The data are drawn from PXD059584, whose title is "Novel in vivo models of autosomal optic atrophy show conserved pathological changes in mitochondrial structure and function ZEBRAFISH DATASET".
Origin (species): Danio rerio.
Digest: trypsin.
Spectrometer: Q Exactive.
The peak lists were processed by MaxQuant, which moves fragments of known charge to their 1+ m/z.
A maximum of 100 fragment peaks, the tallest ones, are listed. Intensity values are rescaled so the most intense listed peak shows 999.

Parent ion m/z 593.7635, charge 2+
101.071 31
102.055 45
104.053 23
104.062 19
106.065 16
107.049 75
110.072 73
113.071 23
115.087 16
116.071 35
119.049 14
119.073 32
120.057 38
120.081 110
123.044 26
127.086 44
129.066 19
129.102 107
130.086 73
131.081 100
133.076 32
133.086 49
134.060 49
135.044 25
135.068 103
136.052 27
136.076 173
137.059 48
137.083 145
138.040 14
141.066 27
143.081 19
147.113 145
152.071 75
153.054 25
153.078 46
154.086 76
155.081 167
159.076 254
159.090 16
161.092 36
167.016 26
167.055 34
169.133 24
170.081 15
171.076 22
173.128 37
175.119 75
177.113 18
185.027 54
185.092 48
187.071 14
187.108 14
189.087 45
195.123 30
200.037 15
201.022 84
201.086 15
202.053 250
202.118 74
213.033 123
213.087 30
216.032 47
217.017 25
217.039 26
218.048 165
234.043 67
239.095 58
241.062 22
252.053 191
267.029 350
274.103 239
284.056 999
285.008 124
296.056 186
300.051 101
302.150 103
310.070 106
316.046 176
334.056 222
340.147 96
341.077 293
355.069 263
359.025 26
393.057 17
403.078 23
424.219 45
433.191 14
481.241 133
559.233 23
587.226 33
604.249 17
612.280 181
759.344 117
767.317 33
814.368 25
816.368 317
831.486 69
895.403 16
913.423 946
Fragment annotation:
y1 +K	147.11
y3 +NY	424.22
y4 +G	481.24
y5 +M	612.28
y6 +F	759.34
y7 +G	816.37
y8 +P	913.42
b2 +TG	159.08
b3 +D	274.10
y1-H2O	129.10
y1-NH3	130.09
b2-H2O	141.07
a2	131.08
internal-PGF	302.15
internal-PGFM	433.19
imm(M)	104.05
imm(F)	120.08
imm(Y)	136.08
Best candidate: TGDPGFMGNYK
Probability: 99%
Mods: none
Molecular formula: C52H75N13O17S
Theoretical neutral mass: 1185.5125 Da
Precursor mass error: -0.0 ppm
Matched intensity: 33%
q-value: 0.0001
Protein: Beta-crystallin B1 (crybb1, Q6DGZ8)
Taxon: Danio rerio